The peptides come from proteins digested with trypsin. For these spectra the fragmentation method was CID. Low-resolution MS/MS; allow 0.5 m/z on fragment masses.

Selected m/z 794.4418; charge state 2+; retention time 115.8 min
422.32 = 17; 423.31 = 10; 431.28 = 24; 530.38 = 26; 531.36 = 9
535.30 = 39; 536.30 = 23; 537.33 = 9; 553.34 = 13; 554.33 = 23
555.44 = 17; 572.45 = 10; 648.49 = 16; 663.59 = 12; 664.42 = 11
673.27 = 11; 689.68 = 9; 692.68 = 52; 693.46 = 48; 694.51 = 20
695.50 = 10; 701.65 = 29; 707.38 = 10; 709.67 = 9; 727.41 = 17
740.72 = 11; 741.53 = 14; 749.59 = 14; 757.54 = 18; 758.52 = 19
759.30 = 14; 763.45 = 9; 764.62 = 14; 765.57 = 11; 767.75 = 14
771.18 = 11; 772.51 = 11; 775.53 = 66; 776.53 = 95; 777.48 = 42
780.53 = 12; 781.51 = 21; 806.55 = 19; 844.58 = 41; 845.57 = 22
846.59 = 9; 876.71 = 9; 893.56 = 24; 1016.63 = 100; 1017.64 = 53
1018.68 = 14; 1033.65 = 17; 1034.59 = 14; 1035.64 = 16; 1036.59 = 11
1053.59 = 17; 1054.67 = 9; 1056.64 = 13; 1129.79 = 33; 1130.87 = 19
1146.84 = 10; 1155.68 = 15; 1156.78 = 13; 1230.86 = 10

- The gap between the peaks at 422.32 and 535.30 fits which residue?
  Spacing 112.98 -> leucine or isoleucine (L/I), residue mass 113.08.

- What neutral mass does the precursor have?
  The value is 1586.869 Da, the product of (m/z − 1.00728) and 2.

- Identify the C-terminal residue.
  The residue is lysine (K).

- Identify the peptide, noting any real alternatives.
  SVGNTID(+57.02)PVILFQK
Probability correct: 90%

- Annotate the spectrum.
  * 422.32 = y3
* 535.30 = y4
* 648.49 = y5
* 844.58 = y7
* 1016.63 = y8
* 1129.79 = y9
* 1230.86 = y10
* 701.65 = y12(2+)
* 572.45 = b6
* 1053.59 = b10
* 554.33 = b6-H2O
* 727.41 = b7-NH3
* 1035.64 = b10-H2O
* 431.28 = a5
* 845.57 = y7 iso1
* 1017.64 = y8 iso1
* 1054.67 = b10 iso1
* 1130.87 = y9 iso1

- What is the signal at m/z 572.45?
  For m/z 572.45, the assignment is b6: the first 6 residues (SVGNTI), charge 1+.

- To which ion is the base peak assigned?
  The identity of the m/z 1016.63 peak is y8: the last 8 residues (DPVILFQK), charge 1+.

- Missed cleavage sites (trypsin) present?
  Missed sites: 0.